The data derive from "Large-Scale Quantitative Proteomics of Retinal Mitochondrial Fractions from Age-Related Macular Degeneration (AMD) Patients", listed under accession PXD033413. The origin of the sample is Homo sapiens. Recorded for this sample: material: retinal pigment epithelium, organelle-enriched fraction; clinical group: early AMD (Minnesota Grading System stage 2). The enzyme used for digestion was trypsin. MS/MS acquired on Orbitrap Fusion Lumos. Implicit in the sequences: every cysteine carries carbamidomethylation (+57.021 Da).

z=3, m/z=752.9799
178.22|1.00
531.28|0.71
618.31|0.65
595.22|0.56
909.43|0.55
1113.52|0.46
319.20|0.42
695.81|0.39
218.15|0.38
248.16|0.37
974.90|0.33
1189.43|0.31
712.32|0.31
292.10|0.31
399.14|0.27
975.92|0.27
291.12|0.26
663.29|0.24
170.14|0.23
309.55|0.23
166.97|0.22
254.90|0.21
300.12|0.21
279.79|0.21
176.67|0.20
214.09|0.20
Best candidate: GNHCEECKEGFYQSPDATK (very likely, 90%)
PTMs: only the fixed ones
Explained intensity: 45%
Cleavages seen: 7 of 18
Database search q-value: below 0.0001
Source protein: Multiple epidermal growth factor-like domains protein 9 (MEGF9, Q9H1U4)
Position in protein: 326-344
Species: Homo sapiens
Order not shown by the fragments: G1-H3, C4-E9, G10-F11, Y12-Q13, P15-D16, T18-K19
Peak identities:
178.22|1.00 [unknown]
531.28|0.71 [y5]
618.31|0.65 [y6]
595.22|0.56 [unknown]
909.43|0.55 [y8]
1113.52|0.46 [y10]
319.20|0.42 [y3]
695.81|0.39 [unknown]
218.15|0.38 [unknown]
248.16|0.37 [y2]
974.90|0.33 [y16^2+]
1189.43|0.31 [unknown]
712.32|0.31 [unknown]
292.10|0.31 [b3-17]
399.14|0.27 [unknown]
975.92|0.27 [unknown]
291.12|0.26 [b3-18]
663.29|0.24 [unknown]
170.14|0.23 [unknown]
309.55|0.23 [unknown]
166.97|0.22 [unknown]
254.90|0.21 [unknown]
300.12|0.21 [int SPD]
279.79|0.21 [unknown]
176.67|0.20 [unknown]
214.09|0.20 [unknown]